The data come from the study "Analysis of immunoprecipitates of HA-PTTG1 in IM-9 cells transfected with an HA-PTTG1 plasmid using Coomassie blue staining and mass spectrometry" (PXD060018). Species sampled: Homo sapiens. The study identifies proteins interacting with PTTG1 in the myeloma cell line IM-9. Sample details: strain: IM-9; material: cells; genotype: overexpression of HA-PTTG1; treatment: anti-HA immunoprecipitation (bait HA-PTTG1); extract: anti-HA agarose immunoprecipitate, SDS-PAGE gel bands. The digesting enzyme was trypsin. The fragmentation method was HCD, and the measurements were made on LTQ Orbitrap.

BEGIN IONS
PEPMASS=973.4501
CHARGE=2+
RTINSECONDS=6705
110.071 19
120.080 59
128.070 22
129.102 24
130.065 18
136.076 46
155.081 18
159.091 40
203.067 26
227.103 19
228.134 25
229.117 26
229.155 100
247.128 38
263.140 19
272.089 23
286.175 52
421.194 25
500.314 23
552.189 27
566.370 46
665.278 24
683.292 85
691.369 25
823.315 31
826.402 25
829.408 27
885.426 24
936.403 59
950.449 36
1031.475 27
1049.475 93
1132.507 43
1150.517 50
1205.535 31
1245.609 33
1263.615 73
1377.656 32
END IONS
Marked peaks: 247.128 -> y2+ +DL; 421.194 -> y4+ +SS; 683.292 -> y6+ +FD; 823.315 -> b7+; 936.403 -> b8+ +L; 1049.475 -> b9+ +I; 1150.517 -> b10+ +T; 1263.615 -> b11+ +I; 229.117 -> y2-H2O+; 665.278 -> y6-H2O+; 1031.475 -> b9-H2O+; 1132.507 -> b10-H2O+; 1245.609 -> b11-H2O+; 203.067 -> int. DS; 120.080 -> imm. F; 136.076 -> imm. Y
First choice: YKDEDGDLITIFDSSDL
Reliability: 90%
Formula: C85H128N18O34; Calculated monoisotopic mass: 1944.8840 Da; Intensity explained: 52%; Backbone bonds with an ion: 7 of 16; From protein: Protein TFG (TFG, Q92734); Neutral mass: 1944.886 Da